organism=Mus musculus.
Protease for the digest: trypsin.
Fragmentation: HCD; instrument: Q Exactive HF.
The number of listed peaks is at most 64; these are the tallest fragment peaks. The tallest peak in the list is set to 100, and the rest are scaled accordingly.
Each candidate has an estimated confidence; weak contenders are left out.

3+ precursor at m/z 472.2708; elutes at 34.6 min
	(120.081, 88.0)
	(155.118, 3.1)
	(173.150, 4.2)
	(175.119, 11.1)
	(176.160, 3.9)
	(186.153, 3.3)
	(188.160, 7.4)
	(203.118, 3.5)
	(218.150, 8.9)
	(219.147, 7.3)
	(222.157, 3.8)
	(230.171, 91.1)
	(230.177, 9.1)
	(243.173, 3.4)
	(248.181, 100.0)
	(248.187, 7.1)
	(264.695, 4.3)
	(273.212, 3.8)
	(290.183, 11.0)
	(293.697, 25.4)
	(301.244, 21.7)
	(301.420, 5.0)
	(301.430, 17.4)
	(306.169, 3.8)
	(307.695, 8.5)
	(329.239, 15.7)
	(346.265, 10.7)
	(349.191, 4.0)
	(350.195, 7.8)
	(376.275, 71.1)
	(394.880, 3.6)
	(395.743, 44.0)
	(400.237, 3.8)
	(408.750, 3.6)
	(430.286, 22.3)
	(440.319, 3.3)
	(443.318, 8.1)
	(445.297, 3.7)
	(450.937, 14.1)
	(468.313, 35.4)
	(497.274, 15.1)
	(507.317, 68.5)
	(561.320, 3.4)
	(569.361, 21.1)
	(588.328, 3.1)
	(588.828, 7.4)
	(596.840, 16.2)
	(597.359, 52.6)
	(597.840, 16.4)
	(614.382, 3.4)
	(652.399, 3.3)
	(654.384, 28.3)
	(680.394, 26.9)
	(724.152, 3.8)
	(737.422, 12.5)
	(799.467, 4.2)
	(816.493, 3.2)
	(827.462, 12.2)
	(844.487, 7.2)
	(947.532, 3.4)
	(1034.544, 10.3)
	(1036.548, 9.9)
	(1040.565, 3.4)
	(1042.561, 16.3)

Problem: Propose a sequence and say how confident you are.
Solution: [+229.1629]-VREM[+15.9949]FMK[+229.1629] (0.98)

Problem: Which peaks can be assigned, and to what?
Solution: imm(F) (120.081); cleaved tag (230.171); b2^2+ (243.173); a1 (301.244); b3^2+ (307.695); b1 (329.239); y1 (376.275); p-CH4SO^3+ (450.937); b2-NH3 (468.313); y2 (507.317); b3-NH3 (597.359); b3 (614.382); y3 (654.384); y4-CH4SO (737.422); b5-CH4SO (844.487)

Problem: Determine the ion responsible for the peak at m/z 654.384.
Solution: The signal at m/z 654.384 is annotated y3: the last 3 residues (FMK), charge 1+.